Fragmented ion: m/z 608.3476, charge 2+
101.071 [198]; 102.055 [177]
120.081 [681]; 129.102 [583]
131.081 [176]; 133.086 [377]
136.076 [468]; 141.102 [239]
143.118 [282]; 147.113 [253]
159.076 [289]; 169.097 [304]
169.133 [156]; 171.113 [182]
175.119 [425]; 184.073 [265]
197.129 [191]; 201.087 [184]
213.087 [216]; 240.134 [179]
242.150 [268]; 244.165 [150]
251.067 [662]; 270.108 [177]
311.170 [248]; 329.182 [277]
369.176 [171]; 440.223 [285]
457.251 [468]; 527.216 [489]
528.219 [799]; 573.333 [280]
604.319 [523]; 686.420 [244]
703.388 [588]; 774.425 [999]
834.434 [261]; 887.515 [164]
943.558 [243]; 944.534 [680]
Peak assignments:
m/z 175.119: y1
m/z 457.251: y4
m/z 604.319: y5
m/z 703.388: y6
m/z 774.425: y7
m/z 887.515: y8
m/z 944.534: y9
m/z 159.076: b2
m/z 329.182: b4
m/z 440.223: y4-NH3
m/z 311.170: b4-H2O
m/z 131.081: a2
m/z 244.165: a3
m/z 143.118: int(LG-CO)
m/z 171.113: int(LG)
m/z 242.150: int(ALG)
m/z 101.071: imm Q
m/z 120.081: imm F
Match: SALGLAVFPGQR, probability 0.99
Theoretical neutral mass: 1214.6772 Da; Error: +2.9 ppm; Intensity explained: 50%; Neutral mass: 1214.681 Da

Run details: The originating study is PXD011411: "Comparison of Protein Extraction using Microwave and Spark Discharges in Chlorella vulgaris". The sample was prepared from Chlorella vulgaris. Sample details: material: whole cells; treatment: spark discharge; extract: pellet; time: directly processed. The proteins had been digested by trypsin. Instrument and fragmentation method: Q Exactive, HCD.